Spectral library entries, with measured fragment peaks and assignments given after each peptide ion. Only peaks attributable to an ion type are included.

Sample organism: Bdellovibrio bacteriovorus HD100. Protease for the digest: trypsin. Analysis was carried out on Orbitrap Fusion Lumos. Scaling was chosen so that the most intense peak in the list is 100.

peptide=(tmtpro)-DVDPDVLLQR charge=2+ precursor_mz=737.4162
213.086	2	int. DP
286.150	4	y2-NH3
303.177	2	y2
305.214	2	tag ion
312.155	2	int. VDP
399.234	3	y3-NH3
416.261	2	y3
420.241	10	b1
425.238	3	int. PDVL
519.307	3	b2
529.344	2	y4
538.319	1	int. PDVLL
628.412	35	y5
634.335	36	b3
822.477	1	y7-H2O
823.465	3	y7-NH3
840.491	100	y7
846.413	16	b5
945.483	7	b6
955.520	2	y8
1054.586	10	y9
1058.566	5	b7
1171.650	2	b8
Conf.: 99%

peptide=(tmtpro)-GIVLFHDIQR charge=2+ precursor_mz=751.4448
305.214	31	tag ion
362.237	22	b1
416.261	100	y3
475.318	37	b2
543.816	74	b7^2
574.388	27	b3
651.322	17	y5-NH3
687.470	41	b4
742.931	36	precursor-NH3^2
815.416	35	y6
834.543	48	b5
928.497	20	y7
1027.569	45	y8
Conf.: 99%

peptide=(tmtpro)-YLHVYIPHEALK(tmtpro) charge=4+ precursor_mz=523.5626
110.071	100	imm(H)
235.118	13	int. PH
305.216	26	tag ion
359.713	57	b3^2
409.247	45	b4^2
443.253	18	b8^3
451.319	62	y1
468.278	34	b1
486.267	10	b9^3
490.776	56	b5^2
499.800	21	y6^2
547.319	39	b6^2
564.402	25	y2
581.360	60	b2
635.442	29	y3
764.486	17	y4
Conf.: 99%

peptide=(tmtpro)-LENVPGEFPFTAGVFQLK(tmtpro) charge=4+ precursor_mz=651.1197
120.080	24	imm(F)
217.134	5	int. FP-CO
245.128	8	int. FP
276.133	10	int. FQ
284.123	25	int. PGE
305.214	5	tag ion
328.164	6	int. PFT-H2O
346.176	7	int. PFT
390.302	4	a1
418.297	19	b1
431.191	15	int. PGEF
451.319	84	y1
474.233	7	int. PFTAG
547.339	28	b2
564.403	57	y2
573.300	7	int. PFTAGV
633.389	8	a3
661.383	100	b3
675.433	14	y3-NH3
692.463	18	y3
732.455	18	a4
760.450	63	b4
839.531	15	y4
995.621	8	y6
1043.570	8	b7
1066.653	4	y7
1190.632	11	b8
1411.821	5	y10
Conf.: 99%